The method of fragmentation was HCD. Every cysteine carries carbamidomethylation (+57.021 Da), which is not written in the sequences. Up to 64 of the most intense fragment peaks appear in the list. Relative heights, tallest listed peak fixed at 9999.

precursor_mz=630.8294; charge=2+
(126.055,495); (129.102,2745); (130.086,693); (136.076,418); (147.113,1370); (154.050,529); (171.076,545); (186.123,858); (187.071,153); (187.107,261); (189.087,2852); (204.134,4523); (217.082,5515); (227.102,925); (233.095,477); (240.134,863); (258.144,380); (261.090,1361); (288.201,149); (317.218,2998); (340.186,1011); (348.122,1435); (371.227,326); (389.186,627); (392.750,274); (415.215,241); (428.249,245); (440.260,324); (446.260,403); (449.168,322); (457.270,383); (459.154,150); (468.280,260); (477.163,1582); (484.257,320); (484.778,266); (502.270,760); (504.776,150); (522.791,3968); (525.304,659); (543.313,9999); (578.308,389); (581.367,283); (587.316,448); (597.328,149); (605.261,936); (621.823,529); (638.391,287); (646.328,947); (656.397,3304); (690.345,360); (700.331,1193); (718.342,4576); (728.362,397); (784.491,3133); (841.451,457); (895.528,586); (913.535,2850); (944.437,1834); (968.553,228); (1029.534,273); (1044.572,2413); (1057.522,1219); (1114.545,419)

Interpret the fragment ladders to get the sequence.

The precursor at m/z 630.8294 with charge 2+ has a neutral mass of 1259.644 Da.

Reading from the C-terminal end, the y series starts at water plus a proton (19.018):
y1 147.113: +128.095 = K
y2 204.134: +57.021 = G
y3 317.218: +113.084 = L/I
y4 446.260: +129.042 = E
y5 543.313: +97.053 = P
y6 656.397: +113.084 = L/I
y7 784.491: +128.094 = K
y8 913.535: +129.044 = E
y9 1044.572: +131.037 = M
From the final y ion to the full peptide (MH+): 216.08 = possibly D + T, or E + S

Series: b; read from: N-terminus; start: a proton (1.007):
b2 217.082: +216.075 = possibly D + T, or E + S
b3 348.122: +131.040 = M
b4 477.163: +129.041 = E
b5 605.261: +128.098 = K
b6 718.342: +113.081 = L/I
b8 944.437: +226.095 = possibly E + P
b9 1057.522: +113.085 = L/I
b10 1114.545: +57.023 = G
Difference between MH+ less water and the last b ion: 128.10 = K

From these steps alone: <gap 216.075>MEKLPELGK. Any L could be I.

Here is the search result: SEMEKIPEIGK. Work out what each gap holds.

- SE: calculated 216.075, observed 216.075
Whole peptide: calculated 1259.643 Da, measured 1259.644.

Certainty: 0.99
Marked peaks: 147.113: y1 +K; 204.134: y2 +G; 317.218: y3 +I; 446.260: y4 +E; 543.313: y5 +P; 656.397: y6 +I; 784.491: y7 +K; 392.750: y7 2+; 913.535: y8 +E; 457.270: y8 2+; 1044.572: y9 +M; 522.791: y9 2+; 587.316: y10 2+ +E; 217.082: b2 +SE; 348.122: b3 +M; 477.163: b4 +E; 605.261: b5 +K; 718.342: b6 +I; 944.437: b8 +PE; 1057.522: b9 +I; 1114.545: b10 +G; 129.102: y1-H2O; 130.086: y1-NH3; 186.123: y2-H2O; 187.107: y2-NH3; 428.249: y4-H2O; 525.304: y5-H2O; 638.391: y6-H2O; 895.528: y8-H2O; 578.308: y10-H2O 2+; 459.154: b4-H2O; 700.331: b6-H2O; 189.087: a2; 449.168: a4; 690.345: a6; 1029.534: a9; 621.823: parent-H2O 2+; 227.102: int PE; 233.095: int EM-CO; 240.134: int EK-H2O; 258.144: int EK; 261.090: int EM; 340.186: int IPE; 371.227: int EKI; 389.186: int MEK; 468.280: int EKIP; 502.270: int MEKI